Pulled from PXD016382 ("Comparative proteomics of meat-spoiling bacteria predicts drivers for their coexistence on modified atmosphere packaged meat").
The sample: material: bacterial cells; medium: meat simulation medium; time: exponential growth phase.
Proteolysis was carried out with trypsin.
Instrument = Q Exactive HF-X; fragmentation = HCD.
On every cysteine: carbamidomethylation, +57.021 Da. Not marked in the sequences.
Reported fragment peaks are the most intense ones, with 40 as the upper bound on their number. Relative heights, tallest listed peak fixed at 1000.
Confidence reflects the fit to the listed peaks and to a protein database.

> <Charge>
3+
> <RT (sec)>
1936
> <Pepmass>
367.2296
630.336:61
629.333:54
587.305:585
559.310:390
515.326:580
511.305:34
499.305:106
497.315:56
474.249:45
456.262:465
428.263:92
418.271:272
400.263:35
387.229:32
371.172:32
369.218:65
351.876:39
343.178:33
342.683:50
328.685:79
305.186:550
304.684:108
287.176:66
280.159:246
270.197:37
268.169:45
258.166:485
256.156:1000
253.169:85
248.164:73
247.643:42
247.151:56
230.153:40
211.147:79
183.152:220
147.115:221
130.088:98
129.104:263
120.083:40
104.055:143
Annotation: no ion series assigned
Putative peptide: unidentified